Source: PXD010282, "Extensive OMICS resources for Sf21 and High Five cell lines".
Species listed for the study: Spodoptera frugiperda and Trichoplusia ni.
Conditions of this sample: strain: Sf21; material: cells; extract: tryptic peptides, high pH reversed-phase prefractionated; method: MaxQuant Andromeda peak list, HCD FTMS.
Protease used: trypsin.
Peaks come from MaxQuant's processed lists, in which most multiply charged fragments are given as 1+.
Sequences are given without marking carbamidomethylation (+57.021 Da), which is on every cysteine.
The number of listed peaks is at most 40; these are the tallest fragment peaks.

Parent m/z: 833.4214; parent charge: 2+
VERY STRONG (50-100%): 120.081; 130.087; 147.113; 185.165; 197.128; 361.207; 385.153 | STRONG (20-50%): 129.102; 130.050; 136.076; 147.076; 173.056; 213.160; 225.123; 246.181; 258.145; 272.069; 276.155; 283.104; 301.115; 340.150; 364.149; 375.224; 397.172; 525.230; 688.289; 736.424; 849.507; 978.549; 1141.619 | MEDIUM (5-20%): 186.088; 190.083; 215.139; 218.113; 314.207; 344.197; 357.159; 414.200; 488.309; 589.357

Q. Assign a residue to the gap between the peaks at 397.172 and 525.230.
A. Observed difference: 128.058. Matching residue: glutamine (Q). Residue mass: 128.059.

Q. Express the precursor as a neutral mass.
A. 1664.828 Da. Working: subtract the proton mass 1.00728 from the m/z, then multiply by 2.

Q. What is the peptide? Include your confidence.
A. (pyro)-QIDGQYELFTLVEK - firm, 99%

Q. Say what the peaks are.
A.
imm F: 120.081
y1-H2O: 129.102
y1-NH3: 130.087
imm Y: 136.076
y1: 147.113
internal-DG: 173.056
internal-LV-CO: 185.165
internal-GQ: 186.088
a2: 197.128
internal-LV: 213.160
internal-TL: 215.139
b2: 225.123
y2-H2O: 258.145
y2: 276.155
internal-DGQ: 301.115
internal-TLV: 314.207
b3: 340.150
y3: 375.224
b4: 397.172
internal-IDGQ: 414.200
y4: 488.309
b5: 525.230
y5: 589.357
b6: 688.289
y6: 736.424
y7: 849.507
y8: 978.549
y9: 1141.619

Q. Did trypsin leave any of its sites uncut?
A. Missed cleavages: none.